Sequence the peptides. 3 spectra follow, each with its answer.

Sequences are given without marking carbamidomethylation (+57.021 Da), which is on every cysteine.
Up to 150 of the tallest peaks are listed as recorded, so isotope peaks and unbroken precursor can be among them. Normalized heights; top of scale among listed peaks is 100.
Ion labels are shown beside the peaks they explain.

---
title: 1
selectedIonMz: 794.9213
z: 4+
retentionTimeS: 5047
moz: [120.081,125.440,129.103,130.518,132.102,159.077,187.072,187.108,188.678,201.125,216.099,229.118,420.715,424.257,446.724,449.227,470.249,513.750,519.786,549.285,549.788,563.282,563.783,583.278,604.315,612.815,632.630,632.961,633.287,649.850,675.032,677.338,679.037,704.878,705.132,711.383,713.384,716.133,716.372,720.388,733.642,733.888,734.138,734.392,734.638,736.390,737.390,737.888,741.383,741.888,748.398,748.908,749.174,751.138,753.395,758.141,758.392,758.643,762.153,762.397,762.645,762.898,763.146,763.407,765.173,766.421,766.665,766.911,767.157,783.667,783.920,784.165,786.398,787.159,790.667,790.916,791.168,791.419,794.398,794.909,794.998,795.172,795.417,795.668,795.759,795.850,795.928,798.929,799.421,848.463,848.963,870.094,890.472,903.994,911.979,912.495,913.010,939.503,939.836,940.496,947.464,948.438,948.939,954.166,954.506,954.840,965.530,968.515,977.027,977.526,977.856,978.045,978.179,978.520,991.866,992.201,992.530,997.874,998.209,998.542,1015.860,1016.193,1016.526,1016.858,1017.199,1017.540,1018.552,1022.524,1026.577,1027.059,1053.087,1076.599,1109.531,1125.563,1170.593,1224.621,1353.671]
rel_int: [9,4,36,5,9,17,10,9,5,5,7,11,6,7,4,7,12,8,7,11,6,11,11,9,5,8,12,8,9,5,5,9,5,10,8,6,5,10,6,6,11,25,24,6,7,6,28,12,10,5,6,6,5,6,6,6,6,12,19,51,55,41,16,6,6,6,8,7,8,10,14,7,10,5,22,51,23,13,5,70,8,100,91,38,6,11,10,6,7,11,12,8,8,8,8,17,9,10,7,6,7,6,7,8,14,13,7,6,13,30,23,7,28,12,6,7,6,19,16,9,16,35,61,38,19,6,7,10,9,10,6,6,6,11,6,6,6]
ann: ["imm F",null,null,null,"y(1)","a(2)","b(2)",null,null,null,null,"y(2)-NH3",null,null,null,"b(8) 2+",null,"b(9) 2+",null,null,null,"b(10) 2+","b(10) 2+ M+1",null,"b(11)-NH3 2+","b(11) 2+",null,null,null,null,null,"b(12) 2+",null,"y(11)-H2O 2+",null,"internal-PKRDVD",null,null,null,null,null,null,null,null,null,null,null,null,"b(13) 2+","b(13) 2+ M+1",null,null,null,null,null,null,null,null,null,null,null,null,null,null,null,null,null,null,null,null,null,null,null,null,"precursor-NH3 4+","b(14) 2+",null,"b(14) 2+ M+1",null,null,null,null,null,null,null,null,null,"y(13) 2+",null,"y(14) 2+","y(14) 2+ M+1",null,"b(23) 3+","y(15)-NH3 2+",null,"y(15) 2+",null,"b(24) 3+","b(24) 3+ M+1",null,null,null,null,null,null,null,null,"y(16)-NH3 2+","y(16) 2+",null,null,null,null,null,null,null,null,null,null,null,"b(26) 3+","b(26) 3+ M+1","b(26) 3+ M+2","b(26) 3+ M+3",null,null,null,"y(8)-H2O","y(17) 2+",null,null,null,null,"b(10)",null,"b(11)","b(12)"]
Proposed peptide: DAPKRDVDEVVEKVAVEKEKRTFFDNI (0.90)
Calculated monoisotopic mass: 3175.6513 Da | Error: +1.5 ppm | Cleavages seen: 11 of 26 | Protein: Kinesin-like protein KIF20B isoform X1 (LOC113499871, A0A7E5W7P1) | Protein's organism: Trichoplusia ni

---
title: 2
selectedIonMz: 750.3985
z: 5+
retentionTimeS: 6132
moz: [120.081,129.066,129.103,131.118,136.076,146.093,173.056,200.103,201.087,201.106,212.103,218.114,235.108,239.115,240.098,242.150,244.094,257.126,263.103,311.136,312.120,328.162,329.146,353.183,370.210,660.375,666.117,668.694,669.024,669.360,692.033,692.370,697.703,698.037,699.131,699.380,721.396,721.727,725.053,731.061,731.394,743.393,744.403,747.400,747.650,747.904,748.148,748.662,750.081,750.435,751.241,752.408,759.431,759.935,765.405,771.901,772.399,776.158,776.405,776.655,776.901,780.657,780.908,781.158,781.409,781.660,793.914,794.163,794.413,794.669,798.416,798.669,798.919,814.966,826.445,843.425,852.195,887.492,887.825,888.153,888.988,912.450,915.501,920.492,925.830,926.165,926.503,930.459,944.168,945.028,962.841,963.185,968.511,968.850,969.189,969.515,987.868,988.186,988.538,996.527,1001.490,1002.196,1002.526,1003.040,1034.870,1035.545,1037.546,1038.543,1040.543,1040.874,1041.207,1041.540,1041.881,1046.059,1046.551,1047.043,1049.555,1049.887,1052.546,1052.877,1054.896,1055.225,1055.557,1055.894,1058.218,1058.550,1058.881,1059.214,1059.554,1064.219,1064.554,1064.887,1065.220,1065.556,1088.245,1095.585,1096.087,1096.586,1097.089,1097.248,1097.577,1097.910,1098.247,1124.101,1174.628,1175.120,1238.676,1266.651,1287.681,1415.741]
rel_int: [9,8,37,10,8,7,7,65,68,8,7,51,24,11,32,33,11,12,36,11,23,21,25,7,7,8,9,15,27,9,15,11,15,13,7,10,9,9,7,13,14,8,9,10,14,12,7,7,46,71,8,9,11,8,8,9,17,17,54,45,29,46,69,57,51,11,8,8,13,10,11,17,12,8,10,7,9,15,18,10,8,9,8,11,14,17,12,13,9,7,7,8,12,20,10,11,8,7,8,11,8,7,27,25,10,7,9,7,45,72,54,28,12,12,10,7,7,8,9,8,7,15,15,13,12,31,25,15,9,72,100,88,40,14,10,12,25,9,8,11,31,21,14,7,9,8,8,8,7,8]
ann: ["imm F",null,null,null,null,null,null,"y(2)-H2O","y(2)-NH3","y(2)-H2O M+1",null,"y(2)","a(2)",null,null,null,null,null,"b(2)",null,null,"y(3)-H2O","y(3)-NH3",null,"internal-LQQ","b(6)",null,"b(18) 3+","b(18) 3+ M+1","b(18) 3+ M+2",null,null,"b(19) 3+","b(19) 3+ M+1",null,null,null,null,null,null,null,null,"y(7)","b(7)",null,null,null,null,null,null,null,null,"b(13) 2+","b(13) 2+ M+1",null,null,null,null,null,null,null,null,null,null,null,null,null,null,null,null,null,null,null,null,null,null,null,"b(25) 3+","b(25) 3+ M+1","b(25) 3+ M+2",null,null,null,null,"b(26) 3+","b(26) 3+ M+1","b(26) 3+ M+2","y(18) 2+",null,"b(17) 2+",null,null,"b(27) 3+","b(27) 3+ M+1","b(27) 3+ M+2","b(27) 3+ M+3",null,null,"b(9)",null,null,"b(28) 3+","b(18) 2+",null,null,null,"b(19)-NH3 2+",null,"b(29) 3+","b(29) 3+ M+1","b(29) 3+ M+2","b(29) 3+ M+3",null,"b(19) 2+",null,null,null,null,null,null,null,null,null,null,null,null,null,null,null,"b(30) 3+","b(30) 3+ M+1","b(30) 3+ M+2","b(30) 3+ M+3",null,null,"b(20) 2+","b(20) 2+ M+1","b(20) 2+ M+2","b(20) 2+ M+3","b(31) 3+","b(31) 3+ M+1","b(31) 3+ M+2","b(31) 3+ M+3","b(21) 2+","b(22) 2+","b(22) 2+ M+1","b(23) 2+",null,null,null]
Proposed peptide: DFVGKISQLKSWKSGNLDSVGTKLADQTDAVLQQA (0.99)
Calculated monoisotopic mass: 3746.9479 Da | Error: +2.2 ppm | Cleavages seen: 20 of 34 | Protein: LOW QUALITY PROTEIN: baculoviral IAP repeat-containing protein 6-like (LOC113492500, A0A7E5VBV7) | Protein's organism: Trichoplusia ni

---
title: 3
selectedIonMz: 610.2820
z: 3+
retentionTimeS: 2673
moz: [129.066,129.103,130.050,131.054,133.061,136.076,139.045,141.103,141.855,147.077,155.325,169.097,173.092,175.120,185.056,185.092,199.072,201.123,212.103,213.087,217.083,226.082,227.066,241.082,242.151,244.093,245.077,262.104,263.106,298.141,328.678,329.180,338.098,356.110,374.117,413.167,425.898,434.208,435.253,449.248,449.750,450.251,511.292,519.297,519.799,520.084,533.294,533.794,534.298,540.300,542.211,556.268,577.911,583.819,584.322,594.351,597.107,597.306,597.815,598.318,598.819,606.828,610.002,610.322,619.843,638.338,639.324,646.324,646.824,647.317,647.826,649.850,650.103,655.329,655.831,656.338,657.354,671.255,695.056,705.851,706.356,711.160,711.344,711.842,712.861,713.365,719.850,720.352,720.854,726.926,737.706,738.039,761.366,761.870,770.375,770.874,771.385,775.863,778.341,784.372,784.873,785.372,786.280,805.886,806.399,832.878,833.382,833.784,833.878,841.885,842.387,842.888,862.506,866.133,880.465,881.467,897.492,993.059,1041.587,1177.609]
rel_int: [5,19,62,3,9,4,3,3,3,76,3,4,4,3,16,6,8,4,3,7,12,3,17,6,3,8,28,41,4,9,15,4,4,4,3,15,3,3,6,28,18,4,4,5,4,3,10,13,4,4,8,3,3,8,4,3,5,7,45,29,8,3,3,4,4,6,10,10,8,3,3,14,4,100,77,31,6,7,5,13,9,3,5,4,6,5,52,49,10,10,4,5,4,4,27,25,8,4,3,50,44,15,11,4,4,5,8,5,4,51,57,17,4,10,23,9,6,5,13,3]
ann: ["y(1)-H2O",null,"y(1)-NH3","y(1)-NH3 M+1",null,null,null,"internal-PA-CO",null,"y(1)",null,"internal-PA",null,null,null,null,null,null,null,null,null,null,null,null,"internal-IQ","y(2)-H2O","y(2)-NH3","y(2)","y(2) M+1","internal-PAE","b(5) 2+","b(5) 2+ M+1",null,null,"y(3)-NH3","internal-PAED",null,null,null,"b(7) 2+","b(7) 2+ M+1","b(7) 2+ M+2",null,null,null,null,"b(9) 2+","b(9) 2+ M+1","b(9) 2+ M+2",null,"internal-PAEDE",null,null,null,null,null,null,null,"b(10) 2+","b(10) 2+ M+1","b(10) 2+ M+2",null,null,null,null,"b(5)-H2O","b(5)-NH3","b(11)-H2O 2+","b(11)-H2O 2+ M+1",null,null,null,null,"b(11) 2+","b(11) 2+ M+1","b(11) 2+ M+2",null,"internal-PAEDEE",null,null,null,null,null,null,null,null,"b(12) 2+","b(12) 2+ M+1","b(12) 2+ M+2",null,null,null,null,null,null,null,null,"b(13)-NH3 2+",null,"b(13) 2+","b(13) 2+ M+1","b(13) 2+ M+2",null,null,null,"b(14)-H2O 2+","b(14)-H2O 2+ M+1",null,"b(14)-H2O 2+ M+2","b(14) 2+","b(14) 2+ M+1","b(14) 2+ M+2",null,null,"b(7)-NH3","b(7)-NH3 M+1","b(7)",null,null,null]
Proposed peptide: DRRIDIQPAEDEEDQ (0.99)
Calculated monoisotopic mass: 1827.8235 Da | Error: +0.4 ppm | Cleavages seen: 8 of 14 | Protein: SWI/SNF-related matrix-associated actin-dependent regulator of chromatin subfamily E member 1-like isoform X1 (LOC113500358, A0A7E5W8B8) | Protein's organism: Trichoplusia ni

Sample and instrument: Origin (species): Trichoplusia ni. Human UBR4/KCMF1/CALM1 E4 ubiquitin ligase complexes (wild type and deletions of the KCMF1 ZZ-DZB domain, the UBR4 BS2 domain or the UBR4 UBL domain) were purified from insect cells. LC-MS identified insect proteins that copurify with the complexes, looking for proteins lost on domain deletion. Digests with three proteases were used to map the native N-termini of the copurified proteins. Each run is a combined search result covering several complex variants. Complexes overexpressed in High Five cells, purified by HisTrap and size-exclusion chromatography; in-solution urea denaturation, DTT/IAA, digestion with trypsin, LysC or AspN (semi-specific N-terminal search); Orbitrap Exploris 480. Recorded for this sample: strain: High Five cells; material: purified recombinant human UBR4/KCMF1/CALM1 complex with copurified insect proteins; extract: HisTrap affinity and size-exclusion purification. Protein digestion was performed with Asp-N. Fragmentation by HCD; spectra measured on Orbitrap Exploris 480.